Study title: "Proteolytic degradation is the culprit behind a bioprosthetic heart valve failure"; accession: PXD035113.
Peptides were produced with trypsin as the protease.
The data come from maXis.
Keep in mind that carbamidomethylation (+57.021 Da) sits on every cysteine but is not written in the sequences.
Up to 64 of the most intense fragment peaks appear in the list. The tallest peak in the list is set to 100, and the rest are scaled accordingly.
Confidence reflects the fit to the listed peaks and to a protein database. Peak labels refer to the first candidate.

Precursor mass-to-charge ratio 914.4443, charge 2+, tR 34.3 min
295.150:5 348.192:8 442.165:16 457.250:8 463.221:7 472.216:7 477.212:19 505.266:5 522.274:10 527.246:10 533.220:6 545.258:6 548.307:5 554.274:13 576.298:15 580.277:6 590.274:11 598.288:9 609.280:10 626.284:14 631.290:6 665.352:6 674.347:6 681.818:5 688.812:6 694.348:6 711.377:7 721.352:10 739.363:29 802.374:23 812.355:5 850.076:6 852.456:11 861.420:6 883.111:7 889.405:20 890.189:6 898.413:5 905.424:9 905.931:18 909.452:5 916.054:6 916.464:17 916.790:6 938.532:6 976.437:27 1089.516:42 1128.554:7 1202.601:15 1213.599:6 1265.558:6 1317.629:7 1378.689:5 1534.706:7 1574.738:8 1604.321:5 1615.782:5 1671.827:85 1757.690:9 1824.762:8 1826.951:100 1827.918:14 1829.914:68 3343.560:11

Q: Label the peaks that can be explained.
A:
348.192,b3
477.212,y4
505.266,internal YDLI
545.258,y10^2
598.288,a5
626.284,b5
721.352,b6-H2O
739.363,b6
802.374,y7
852.456,b7
889.405,y8
905.424,precursor-H2O^2
905.931,precursor-NH3^2
976.437,y9
1089.516,y10
1202.601,y11
1317.629,y12

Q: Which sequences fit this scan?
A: ALYYDLISSPDIHGTY (0.99)

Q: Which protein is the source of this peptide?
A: Pigment epithelium-derived factor (SERPINF1, P36955), residues 107 to 122.

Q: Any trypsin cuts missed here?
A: No missed sites.